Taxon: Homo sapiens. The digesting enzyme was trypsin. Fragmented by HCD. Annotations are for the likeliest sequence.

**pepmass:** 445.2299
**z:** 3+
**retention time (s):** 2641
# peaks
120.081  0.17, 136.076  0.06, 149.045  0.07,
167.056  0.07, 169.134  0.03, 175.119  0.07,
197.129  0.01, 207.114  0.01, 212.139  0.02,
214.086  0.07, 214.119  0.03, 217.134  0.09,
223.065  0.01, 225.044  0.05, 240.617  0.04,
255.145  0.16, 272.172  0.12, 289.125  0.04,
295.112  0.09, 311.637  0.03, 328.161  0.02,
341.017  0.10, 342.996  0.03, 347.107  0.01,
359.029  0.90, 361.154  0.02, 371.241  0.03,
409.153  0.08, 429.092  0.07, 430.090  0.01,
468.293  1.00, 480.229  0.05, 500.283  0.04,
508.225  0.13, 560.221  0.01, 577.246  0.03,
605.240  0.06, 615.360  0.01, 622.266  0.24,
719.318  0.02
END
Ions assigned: 175.119 = y1 | 272.172 = y2 | 371.241 = y3 | 468.293 = y4 | 615.360 = y5 | 295.112 = b2 | 409.153 = b3 | 508.225 = b4 | 622.266 = b5 | 719.318 = b6 | 255.145 = y2-NH3 | 605.240 = b5-NH3 | 480.229 = a4 | 169.134 = internal-PV-CO | 197.129 = internal-PV | 214.119 = internal-NV | 328.161 = internal-NVN | 361.154 = internal-M[Oxidation]NV | 120.081 = imm F
Leading candidate: FM[Oxidation]NVNPFPVPR (prob. 99%)
Formula: C62H92N16O15S
Mass error: +2.2 ppm
Matched intensity: 57%
Organism: Homo sapiens
Neutral mass: 1332.668 Da
Residues the ladder does not order: F1-M2